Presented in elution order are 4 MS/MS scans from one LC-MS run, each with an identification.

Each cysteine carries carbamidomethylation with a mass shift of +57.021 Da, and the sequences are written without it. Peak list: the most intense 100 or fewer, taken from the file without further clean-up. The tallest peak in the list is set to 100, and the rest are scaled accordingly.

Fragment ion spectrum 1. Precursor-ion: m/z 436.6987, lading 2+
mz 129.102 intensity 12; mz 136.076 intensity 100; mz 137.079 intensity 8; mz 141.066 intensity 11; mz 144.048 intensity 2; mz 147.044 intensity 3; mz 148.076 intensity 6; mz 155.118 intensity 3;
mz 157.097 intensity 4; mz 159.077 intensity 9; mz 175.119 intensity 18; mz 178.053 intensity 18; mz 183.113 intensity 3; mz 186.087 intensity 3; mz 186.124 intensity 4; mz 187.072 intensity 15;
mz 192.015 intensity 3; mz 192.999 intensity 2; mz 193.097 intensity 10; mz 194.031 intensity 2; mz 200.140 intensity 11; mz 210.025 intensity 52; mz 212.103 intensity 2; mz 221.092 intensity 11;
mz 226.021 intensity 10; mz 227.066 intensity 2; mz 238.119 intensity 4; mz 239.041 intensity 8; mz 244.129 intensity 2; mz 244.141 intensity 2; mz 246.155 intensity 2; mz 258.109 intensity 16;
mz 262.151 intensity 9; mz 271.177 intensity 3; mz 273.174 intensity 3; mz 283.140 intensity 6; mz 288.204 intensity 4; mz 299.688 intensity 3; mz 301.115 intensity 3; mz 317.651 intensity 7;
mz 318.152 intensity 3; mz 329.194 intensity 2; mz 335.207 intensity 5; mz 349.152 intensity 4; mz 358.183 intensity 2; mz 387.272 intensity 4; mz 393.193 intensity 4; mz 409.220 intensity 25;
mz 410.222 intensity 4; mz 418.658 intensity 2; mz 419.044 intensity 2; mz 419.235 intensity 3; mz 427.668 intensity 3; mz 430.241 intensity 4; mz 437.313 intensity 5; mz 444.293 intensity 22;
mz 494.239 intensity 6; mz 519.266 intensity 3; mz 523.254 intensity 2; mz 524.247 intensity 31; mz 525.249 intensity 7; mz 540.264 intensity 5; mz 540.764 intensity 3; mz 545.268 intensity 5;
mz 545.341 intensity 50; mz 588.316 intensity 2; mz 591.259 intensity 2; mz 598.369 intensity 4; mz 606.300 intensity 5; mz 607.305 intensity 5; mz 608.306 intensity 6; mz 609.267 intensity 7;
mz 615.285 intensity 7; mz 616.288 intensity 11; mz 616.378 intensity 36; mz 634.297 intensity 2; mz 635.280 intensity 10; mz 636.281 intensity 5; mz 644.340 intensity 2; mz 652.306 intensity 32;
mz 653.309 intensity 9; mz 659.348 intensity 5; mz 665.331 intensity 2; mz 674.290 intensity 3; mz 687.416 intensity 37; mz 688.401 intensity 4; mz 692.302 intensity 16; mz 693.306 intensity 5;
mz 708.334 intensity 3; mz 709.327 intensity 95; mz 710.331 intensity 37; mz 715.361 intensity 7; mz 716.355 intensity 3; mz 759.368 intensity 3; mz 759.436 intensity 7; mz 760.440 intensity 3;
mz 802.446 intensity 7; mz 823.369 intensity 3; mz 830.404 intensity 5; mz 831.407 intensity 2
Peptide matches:
1) YGQDFSR (very strong, 99%)
Modified residues: none; Error: +0.5 ppm; Bond coverage: 6 of 6; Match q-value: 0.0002; Stretches of unproven order: none
What each peak is: Y immonium 136.076 | Y immonium isotope 137.079 | y_1 175.119 | internal GQ 186.087 | a_2 193.097 | b_2 221.092 | y_2-H2O 244.141 | y_2 262.151 | internal GQD 301.115 | y_5-H2O++ 317.651 | y_5-H2O++ isotope 318.152 | b_3 349.152 | y_3 409.220 | y_3 isotope 410.222 | y_4 524.247 | y_4 isotope 525.249 | y_5-H2O 634.297 | y_5-NH3 635.280 | y_5-NH3 isotope 636.281 | y_5 652.306 | y_5 isotope 653.309 | y_6-NH3 692.302 | y_6-NH3 isotope 693.306 | y_6 709.327 | y_6 isotope 710.331
Probable co-eluting peptide: ADAATGVIR, 2+, precursor 437.24. Ions: b_2 187.072 | b_3 258.109 | y_2 288.204 | y_3 387.272 | y_4 444.293 | y_5 545.341 | y_6 616.378 | y_7 687.416 | y_8 802.446

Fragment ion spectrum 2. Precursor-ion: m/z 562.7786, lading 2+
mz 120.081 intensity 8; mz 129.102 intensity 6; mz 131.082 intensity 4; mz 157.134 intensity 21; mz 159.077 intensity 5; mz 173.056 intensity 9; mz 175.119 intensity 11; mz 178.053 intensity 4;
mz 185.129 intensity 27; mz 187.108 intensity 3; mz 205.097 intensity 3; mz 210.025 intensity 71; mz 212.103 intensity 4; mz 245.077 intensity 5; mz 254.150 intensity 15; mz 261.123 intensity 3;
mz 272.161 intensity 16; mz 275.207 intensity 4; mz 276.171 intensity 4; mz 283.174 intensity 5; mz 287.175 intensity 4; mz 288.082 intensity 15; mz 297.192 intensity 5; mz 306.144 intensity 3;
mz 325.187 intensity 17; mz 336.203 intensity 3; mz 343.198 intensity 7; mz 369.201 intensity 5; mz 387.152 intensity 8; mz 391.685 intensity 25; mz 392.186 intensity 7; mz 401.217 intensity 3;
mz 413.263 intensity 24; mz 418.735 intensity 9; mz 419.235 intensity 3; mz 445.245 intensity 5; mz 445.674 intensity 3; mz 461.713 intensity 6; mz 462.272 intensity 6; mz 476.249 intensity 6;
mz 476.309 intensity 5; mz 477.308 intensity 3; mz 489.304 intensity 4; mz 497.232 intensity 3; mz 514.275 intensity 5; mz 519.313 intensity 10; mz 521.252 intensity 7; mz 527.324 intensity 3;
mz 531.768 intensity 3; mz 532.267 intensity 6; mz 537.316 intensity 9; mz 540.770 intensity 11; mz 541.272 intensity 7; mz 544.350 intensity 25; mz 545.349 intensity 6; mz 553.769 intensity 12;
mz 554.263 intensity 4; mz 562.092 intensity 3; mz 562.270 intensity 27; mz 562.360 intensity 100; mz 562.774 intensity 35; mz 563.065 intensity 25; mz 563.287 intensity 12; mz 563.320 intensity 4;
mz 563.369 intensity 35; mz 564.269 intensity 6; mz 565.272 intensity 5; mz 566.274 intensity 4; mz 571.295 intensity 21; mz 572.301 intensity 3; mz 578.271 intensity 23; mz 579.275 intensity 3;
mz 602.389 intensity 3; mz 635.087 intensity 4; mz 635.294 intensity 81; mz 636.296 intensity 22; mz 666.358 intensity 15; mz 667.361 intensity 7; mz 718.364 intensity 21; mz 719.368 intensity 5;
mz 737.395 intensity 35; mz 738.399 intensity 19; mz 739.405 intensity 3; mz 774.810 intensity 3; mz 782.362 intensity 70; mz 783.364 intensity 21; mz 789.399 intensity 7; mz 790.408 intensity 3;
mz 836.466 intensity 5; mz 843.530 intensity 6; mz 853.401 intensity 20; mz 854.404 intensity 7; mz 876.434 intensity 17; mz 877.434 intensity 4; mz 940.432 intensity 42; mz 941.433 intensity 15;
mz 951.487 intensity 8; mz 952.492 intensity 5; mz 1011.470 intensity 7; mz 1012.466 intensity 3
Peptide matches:
1) LASAFGGGM(+15.99)AAR (very strong, 99%)
Modified residues: oxidation on M9; Error: -1.6 ppm; Bond coverage: 8 of 11; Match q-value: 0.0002; Stretches of unproven order: G8-A11
What each peak is: F immonium 120.081 | internal AS-CO 131.082 | a_2 157.134 | internal AS 159.077 | y_1 175.119 | b_2 185.129 | internal FG 205.097 | b_3-H2O 254.150 | b_3 272.161 | internal SAF 306.144 | b_4-H2O 325.187 | b_4 343.198 | y_8++ 391.685 | y_8++ isotope 392.186 | y_10-H2O++ 461.713 | y_11-H2O++ 497.232 | y_6-CH4SO 514.275 | y_5 521.252 | p-H2O++ 553.769 | p-NH3++ 554.263 | y_7-CH4SO 571.295 | y_7-CH4SO isotope 572.301 | y_6 578.271 | y_6 isotope 579.275 | y_7 635.294 | y_7 isotope 636.296 | y_8-CH4SO 718.364 | y_8-CH4SO isotope 719.368 | y_8 782.362 | y_8 isotope 783.364 | y_9-CH4SO 789.399 | y_9-CH4SO isotope 790.408 | y_9 853.401 | y_9 isotope 854.404 | y_10-CH4SO 876.434 | y_10-CH4SO isotope 877.434 | y_10 940.432 | y_10 isotope 941.433 | y_11 1011.470 | y_11 isotope 1012.466

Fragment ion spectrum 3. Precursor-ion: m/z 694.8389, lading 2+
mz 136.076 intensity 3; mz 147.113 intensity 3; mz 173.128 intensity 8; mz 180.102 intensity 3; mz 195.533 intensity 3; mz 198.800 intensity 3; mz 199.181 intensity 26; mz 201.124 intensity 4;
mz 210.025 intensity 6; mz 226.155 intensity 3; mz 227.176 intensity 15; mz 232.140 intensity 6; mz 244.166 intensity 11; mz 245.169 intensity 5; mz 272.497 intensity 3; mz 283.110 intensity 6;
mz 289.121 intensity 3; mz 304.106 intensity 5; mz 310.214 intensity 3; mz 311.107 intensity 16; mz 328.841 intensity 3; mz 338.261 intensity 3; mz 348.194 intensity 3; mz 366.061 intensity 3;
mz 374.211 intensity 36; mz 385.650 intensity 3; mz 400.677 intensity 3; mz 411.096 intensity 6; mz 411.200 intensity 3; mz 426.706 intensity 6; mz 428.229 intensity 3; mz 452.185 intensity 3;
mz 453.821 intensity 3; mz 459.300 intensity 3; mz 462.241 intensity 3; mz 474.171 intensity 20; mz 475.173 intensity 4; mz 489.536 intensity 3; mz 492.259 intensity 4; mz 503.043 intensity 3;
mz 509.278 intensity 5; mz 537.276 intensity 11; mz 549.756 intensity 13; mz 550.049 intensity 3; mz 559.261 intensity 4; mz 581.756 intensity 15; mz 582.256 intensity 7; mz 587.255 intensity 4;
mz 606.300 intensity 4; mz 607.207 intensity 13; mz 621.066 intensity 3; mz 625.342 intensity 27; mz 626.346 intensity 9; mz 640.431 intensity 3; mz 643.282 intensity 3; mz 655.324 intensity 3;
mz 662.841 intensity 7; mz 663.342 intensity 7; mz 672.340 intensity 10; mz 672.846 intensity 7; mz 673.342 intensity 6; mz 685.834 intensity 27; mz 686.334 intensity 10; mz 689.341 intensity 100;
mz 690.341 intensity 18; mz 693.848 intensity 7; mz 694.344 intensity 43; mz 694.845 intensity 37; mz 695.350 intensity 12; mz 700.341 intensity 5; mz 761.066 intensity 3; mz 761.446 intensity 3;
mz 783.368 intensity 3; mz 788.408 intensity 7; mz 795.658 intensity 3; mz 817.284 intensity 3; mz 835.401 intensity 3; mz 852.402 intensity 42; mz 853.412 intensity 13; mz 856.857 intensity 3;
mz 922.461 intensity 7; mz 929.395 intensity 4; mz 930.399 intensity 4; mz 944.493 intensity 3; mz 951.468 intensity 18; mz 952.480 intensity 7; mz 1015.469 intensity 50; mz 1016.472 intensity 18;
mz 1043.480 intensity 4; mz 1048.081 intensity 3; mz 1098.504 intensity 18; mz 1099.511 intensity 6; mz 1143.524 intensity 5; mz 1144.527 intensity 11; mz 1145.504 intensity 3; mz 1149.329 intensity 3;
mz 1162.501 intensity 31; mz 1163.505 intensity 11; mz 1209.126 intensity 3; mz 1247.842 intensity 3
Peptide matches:
1) LIM(+15.99)YYPM(+15.99)NVGR (very strong, 99%)
Modified residues: oxidation on M3 and oxidation on M7; Error: +0.3 ppm; Bond coverage: 5 of 10; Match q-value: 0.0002; Stretches of unproven order: P6-V9, G10-R11
What each peak is: Y immonium 136.076 | a_2 199.181 | b_2 227.176 | y_2 232.140 | internal M(+15.99)Y-CO 283.110 | b_3-CH4SO 310.214 | internal M(+15.99)Y 311.107 | b_3 374.211 | y_7++ 426.706 | y_4-NH3 428.229 | internal M(+15.99)YY 474.171 | internal M(+15.99)YY isotope 475.173 | a_4 509.278 | b_4 537.276 | y_9-CH4SO++ 549.756 | y_9++ 581.756 | y_9++ isotope 582.256 | internal IM(+15.99)YY 587.255 | y_6-CH4SO 625.342 | y_6-CH4SO isotope 626.346 | p-CH4SO++ 662.841 | p-CH4SO++ isotope 663.342 | a_5 672.340 | a_5 isotope 673.342 | p-H2O++ 685.834 | p-H2O++ isotope 686.334 | y_6 689.341 | y_6 isotope 690.341 | b_5 700.341 | y_7-CH4SO 788.408 | y_7 852.402 | y_7 isotope 853.412 | y_8-CH4SO 951.468 | y_8 1015.469 | y_8 isotope 1016.472 | y_9-CH4SO 1098.504 | y_9-CH4SO isotope 1099.511 | y_9 1162.501 | y_9 isotope 1163.505

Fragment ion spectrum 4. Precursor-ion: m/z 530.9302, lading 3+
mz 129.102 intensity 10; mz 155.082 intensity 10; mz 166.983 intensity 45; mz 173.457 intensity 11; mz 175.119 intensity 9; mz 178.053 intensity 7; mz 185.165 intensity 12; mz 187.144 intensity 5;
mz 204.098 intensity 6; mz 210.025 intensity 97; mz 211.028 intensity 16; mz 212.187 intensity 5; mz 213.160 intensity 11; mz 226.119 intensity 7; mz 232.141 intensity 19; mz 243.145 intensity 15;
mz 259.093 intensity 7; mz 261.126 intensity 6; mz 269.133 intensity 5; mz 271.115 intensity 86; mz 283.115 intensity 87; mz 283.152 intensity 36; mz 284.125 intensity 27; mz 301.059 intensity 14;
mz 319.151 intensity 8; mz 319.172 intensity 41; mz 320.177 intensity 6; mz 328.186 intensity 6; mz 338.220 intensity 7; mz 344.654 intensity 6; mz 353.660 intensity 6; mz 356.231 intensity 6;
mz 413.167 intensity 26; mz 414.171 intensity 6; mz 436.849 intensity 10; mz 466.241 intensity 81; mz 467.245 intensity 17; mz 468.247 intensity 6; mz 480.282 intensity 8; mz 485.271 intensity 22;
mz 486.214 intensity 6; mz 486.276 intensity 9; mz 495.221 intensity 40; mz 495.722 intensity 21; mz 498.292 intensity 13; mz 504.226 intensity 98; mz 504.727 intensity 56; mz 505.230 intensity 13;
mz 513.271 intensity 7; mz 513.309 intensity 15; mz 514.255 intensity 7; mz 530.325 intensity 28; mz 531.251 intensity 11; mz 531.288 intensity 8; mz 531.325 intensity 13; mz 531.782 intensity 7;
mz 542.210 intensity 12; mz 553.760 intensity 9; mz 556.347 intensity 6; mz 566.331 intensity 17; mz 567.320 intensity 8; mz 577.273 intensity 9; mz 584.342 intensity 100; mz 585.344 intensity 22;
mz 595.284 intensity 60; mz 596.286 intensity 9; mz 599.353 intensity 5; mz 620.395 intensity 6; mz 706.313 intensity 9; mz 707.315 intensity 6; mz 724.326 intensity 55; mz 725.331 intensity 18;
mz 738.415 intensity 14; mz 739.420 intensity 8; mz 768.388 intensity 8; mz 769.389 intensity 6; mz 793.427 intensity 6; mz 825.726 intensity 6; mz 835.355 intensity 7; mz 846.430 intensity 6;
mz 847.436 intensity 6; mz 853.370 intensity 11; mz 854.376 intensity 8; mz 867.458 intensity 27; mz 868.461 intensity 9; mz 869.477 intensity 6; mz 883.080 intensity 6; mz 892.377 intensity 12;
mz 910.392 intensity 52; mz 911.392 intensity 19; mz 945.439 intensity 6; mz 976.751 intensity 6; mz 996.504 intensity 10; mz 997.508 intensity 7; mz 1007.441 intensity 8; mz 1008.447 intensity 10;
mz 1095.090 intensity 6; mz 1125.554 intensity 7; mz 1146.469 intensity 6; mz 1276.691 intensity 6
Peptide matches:
1) NKLEVPGEEEFSGR (very strong, 99%)
Modified residues: none; Error: +0.1 ppm; Bond coverage: 12 of 13; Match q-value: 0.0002; Stretches of unproven order: N1-K2
What each peak is: internal PG 155.082 | y_1 175.119 | b_2-NH3 226.119 | y_2 232.141 | b_2 243.145 | internal EE 259.093 | internal PGE 284.125 | y_3 319.172 | y_3 isotope 320.177 | b_3-H2O 338.220 | y_6-H2O++ 353.660 | b_3 356.231 | internal PGEE 413.167 | internal PGEE isotope 414.171 | y_4 466.241 | y_4 isotope 467.245 | y_4 2nd isotope 468.247 | b_4 485.271 | b_4 isotope 486.276 | y_9-H2O++ 495.221 | y_9-H2O++ isotope 495.722 | y_9++ 504.226 | y_9++ isotope 504.727 | y_9++ 2nd isotope 505.230 | internal PGEEE 542.210 | y_10++ 553.760 | a_5 556.347 | b_5-H2O 566.331 | b_5-NH3 567.320 | y_5-H2O 577.273 | b_5 584.342 | b_5 isotope 585.344 | y_5 595.284 | y_5 isotope 596.286 | y_6-H2O 706.313 | y_6-H2O isotope 707.315 | y_6 724.326 | y_6 isotope 725.331 | b_7 738.415 | b_7 isotope 739.420 | y_7-H2O 835.355 | y_7 853.370 | y_7 isotope 854.376 | b_8 867.458 | b_8 isotope 868.461 | y_8-H2O 892.377 | y_8 910.392 | y_8 isotope 911.392 | b_9 996.504 | b_9 isotope 997.508 | y_9 1007.441 | y_9 isotope 1008.447

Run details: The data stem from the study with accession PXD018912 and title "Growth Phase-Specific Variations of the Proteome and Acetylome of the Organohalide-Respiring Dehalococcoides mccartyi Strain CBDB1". The biological material was derived from Dehalococcoides mccartyi CBDB1. The sample: strain: CBDB1; material: cells; medium: carbonate-buffered synthetic medium with acetate, hydrogen and 1,2,3-trichlorobenzene. Digestion of the proteins employed trypsin.